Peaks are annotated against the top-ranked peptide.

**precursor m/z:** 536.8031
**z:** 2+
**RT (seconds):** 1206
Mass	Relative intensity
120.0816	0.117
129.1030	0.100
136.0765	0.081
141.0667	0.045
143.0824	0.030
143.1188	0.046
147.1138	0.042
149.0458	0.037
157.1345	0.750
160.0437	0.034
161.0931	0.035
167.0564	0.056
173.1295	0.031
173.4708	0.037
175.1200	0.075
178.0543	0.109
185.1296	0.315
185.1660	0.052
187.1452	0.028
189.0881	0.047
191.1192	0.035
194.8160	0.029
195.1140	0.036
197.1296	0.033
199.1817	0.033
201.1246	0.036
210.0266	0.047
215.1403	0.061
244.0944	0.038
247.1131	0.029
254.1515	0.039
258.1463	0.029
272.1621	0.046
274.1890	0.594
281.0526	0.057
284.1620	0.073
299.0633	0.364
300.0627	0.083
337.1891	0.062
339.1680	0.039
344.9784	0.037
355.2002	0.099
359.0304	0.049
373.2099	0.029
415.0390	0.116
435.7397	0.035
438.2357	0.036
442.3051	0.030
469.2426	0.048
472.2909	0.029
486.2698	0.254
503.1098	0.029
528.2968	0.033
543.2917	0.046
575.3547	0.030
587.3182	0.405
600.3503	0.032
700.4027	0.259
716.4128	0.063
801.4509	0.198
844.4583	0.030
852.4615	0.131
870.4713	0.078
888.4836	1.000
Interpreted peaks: 175.1200 [y1 +R], 274.1890 [y2 +V], 486.2698 [y4 +PD], 587.3182 [y5 +T], 700.4027 [y6 +L], 801.4509 [y7 +T], 888.4836 [y8 +S], 185.1296 [b2 +AI], 272.1621 [b3 +S], 373.2099 [b4 +T], 469.2426 [y4-NH3], 870.4713 [y8-H2O], 435.7397 [y8-H2O^2+], 254.1515 [b3-H2O], 355.2002 [b4-H2O], 157.1345 [a2], 528.2968 [prec-NH3^2+], 161.0931 [internal ST-CO], 173.1295 [internal IS-CO], 187.1452 [internal TL-CO], 189.0881 [internal ST], 197.1296 [internal TL-H2O], 201.1246 [internal IS], 215.1403 [internal TL]
ID: AISTLTPDVR
Reliability: 0.99
Modified residues: none
Calculated monoisotopic mass: 1071.5924 Da
Error: -0.7 ppm
Protein match: Large ribosomal subunit protein uL18 (rplR, Q1Q160)
Protein positions: 55-64
Taxon: Kuenenia stuttgartiensis
Order not fixed by the main ion series: A1-I2, P7-D8

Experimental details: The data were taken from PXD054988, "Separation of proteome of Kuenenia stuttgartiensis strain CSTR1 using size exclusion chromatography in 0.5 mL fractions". The sample comes from Candidatus Kuenenia stuttgartensis. Enzymatic digestion was performed using trypsin. Measured on Orbitrap Fusion (HCD).